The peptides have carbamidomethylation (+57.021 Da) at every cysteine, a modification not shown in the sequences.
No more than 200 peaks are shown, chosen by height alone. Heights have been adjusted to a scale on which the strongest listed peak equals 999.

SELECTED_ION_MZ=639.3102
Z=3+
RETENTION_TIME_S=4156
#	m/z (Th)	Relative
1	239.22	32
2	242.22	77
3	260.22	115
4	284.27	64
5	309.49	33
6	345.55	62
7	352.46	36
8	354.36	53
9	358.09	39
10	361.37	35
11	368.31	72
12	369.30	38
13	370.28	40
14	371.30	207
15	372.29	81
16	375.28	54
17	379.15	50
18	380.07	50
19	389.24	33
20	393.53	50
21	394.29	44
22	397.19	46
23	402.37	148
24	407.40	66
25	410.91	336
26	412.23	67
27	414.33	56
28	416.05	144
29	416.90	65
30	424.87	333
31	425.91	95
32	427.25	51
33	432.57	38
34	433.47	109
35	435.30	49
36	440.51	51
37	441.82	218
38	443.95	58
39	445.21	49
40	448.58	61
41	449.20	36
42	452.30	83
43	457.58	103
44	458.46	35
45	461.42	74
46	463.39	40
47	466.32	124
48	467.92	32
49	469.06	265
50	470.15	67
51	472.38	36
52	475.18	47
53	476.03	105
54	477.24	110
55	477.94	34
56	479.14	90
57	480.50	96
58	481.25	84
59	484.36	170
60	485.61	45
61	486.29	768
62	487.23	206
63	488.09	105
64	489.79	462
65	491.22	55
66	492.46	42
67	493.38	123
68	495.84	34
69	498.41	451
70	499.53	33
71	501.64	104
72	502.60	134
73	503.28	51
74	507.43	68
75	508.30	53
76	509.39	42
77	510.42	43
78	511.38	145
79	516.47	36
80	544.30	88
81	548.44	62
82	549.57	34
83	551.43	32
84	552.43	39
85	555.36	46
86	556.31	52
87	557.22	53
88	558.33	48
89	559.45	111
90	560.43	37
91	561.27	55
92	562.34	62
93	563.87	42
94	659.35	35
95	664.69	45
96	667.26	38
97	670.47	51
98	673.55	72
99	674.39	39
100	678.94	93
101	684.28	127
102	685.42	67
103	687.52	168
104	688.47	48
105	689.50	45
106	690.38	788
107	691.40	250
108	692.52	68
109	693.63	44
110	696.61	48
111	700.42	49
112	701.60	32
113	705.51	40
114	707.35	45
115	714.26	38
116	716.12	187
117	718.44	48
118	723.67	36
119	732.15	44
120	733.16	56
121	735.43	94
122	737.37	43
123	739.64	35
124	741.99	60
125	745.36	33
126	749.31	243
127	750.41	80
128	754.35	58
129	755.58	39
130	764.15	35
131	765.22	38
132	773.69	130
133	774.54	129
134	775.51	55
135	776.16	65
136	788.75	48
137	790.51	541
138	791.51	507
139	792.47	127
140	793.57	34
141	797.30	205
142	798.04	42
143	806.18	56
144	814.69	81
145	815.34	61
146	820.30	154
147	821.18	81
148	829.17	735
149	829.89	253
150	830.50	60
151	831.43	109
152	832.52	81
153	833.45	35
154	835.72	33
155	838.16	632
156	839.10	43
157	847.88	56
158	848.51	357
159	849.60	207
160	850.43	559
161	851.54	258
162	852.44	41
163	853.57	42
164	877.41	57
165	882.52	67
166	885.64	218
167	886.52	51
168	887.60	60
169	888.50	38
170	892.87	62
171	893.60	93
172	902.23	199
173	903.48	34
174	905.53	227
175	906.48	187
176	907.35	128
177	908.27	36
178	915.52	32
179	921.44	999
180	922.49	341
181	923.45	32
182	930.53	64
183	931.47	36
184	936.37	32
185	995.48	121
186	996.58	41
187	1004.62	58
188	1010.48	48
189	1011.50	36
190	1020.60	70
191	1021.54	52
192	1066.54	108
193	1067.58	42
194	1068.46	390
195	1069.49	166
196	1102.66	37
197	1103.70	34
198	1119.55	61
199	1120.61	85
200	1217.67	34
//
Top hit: IQQHQNVM[Oxidation]ACFGPELK
Confidence: 0.99
Alternatives: none
Modified residues: oxidation on M8
Intensity explained: 41%
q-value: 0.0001
Taxon: Bdellovibrio bacteriovorus
Measured neutral mass: 1914.909 Da
Order not shown by the fragments: H4-N6
Ions assigned: 260.22 (y2) | 370.28 (b3) | 389.24 (y3) | 424.87 (b7 2+) | 486.29 (y4) | 487.23 (y4 isotope) | 498.41 (b8 2+) | 687.52 (b11 2+) | 690.38 (y6) | 691.40 (y6 isotope) | 716.12 (b12 2+) | 749.31 (b6) | 750.41 (b6 isotope) | 829.17 (b14 2+) | 831.43 (b7-NH3) | 838.16 (y14 2+) | 848.51 (b7) | 849.60 (b7 isotope) | 850.43 (y7) | 851.54 (y7 isotope) | 885.64 (b15 2+) | 902.23 (y15 2+) | 921.44 (y8) | 922.49 (y8 isotope) | 995.48 (b8) | 996.58 (b8 isotope) | 1066.54 (b9) | 1067.58 (b9 isotope) | 1068.46 (y9) | 1069.49 (y9 isotope)

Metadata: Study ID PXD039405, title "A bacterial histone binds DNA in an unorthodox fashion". Sample details: organism: Bdellovibrio bacteriovorus; material: cells; extract: sucrose gradient top fraction (soluble cytosolic proteins); method: LTQ Orbitrap Velos, CID, 120 min stepped gradient. Protease used: trypsin. Fragmentation technique: CID. MS2 resolution: low (0.5 m/z tolerance).